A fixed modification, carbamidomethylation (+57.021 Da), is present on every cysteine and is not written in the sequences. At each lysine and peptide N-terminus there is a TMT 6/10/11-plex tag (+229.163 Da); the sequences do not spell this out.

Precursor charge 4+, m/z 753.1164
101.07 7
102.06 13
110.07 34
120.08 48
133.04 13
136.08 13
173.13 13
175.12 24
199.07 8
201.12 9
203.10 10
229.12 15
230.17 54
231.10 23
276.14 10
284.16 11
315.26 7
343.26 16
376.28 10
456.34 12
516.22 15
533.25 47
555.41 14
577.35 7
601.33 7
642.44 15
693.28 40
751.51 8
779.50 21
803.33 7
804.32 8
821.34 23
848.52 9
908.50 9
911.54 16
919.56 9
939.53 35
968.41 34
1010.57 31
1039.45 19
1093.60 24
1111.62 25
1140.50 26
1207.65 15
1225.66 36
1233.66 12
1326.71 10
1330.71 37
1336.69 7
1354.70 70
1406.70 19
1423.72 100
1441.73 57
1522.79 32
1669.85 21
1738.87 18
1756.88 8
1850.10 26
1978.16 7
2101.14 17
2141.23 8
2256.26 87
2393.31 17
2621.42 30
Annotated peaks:
y1 +R	175.12
y4 +PTC	533.25
y5 +C	693.28
y6 +Q	821.34
y7 +F	968.41
y8 +A	1039.45
y9 +T	1140.50
b1 +I	343.26
b2 +L	456.34
b3 +V	555.41
b4 +S	642.44
b5 +H	779.50
b6 +C	939.53
b7 +A	1010.57
b8 +T	1111.62
b9 +N	1225.66
b10 +E	1354.70
b11 +S	1441.73
b13 +VE	1669.85
b14 +S	1756.88
y4-NH3	516.22
y6-H2O	803.33
y6-NH3	804.32
b8-H2O	1093.60
b9-H2O	1207.65
b10-H2O	1336.69
b11-H2O	1423.72
b12-H2O	1522.79
b14-H2O	1738.87
a1	315.26
a5	751.51
a6	911.54
a10	1326.71
internal-SI-CO	173.13
internal-SI	201.12
internal-VE	229.12
internal-FQ	276.14
imm Q	101.07
imm E	102.06
imm H	110.07
imm F	120.08
imm C(cam)	133.04
whole tag	230.17
Leading candidate: ILVSHCATNESVESITAFQCPTCR (confidence 99%)
Modifications: only the fixed ones
Formula: C123[13C]4H206N35[15N]O42S3
Error: +0.3 ppm
Share of listed intensity explained: 74%
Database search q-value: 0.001
Protein: E3 ubiquitin-protein ligase Midline-1 (MID1, O15344)
Order taken from the database: V12-E13, P21-C23

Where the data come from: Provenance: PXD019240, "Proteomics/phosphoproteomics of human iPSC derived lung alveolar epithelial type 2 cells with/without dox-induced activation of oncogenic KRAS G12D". This sample is of Homo sapiens origin. Recorded for this sample: strain: iPSC line with NKX2-1 GFP and SFTPC tdTomato reporters; material: iPSC-derived alveolar epithelial type 2 cells; genotype: doxycycline-inducible KRAS G12D in AAVS1; extract: whole proteome; tmt mix: doxycycline vs vehicle. The digesting enzyme was trypsin. Spectra were acquired on Q Exactive HF-X. Fragment peaks have been charge-reduced to 1+ wherever their charge could be determined.